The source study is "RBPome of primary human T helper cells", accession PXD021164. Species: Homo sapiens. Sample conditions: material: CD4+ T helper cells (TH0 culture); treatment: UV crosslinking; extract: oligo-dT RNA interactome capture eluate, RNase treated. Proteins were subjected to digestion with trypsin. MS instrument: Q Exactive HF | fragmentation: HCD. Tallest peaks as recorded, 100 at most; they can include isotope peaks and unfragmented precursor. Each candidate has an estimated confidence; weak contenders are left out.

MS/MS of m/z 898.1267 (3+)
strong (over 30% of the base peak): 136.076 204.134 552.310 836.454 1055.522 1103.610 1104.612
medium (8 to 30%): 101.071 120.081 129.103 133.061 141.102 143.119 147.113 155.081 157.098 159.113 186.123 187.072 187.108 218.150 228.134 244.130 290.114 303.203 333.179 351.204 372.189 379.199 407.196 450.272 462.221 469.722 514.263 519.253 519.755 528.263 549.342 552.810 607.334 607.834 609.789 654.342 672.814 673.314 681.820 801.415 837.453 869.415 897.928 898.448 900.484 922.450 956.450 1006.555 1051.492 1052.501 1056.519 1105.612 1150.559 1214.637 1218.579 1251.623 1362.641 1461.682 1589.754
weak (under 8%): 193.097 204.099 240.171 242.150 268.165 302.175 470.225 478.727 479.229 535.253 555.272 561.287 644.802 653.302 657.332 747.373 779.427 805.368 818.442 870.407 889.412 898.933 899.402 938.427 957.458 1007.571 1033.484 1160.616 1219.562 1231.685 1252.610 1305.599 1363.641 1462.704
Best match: KYGGPPPD[+57.0215]SVYSGVQPGIGTEVFVGK
Estimated probability: 35%
Other contenders: [+57.0215]-KYGGPPPDSVYSGVQPGIGTEVFVGK (10%); K[+57.0215]YGGPPPDSVYSGVQPGIGTEVFVGK (5%)
Annotation for the leading candidate: imm Q 101.071 | imm F 120.081 | y1-H2O 129.103 | imm Y 136.076 | y1 147.113 | int GP 155.081 | int GV 157.098 | y2-H2O 186.123 | y2-NH3 187.108 | y2 204.134 | int VQ 228.134 | int SGV 244.130 | int PGI 268.165 | y3 303.203 | int SGVQ 372.189 | y4 450.272 | b9-H2O²⁺ 469.722 | b9-H2O²⁺ 13C 470.225 | b9²⁺ 478.727 | b9²⁺ 13C 479.229 | b10-H2O²⁺ 519.253 | b10-H2O²⁺ 13C 519.755 | b10²⁺ 528.263 | y5 549.342 | y11²⁺ 552.310 | y11²⁺ 13C 552.810 | y12-H2O²⁺ 607.334 | y12-H2O²⁺ 13C 607.834 | b11²⁺ 609.789 | b12-NH3²⁺ 644.802 | b12²⁺ 653.302 | b13-H2O²⁺ 672.814 | b13-NH3²⁺ 673.314 | b13²⁺ 681.820 | y7 779.427 | y8-H2O 818.442 | y8 836.454 | y8 13C 837.453 | b8 869.415 | b9-H2O 938.427 | b9 956.450 | b9 13C 957.458 | y10 1006.555 | b10 1055.522 | b10 13C 1056.519 | y11 1103.610 | y11 13C 1104.612 | y11 13C2 1105.612 | y12-NH3 1214.637 | b11 1218.579 | y12 1231.685 | b12 1305.599 | b13 1362.641 | b13 13C 1363.641 | b14 1461.682 | b15 1589.754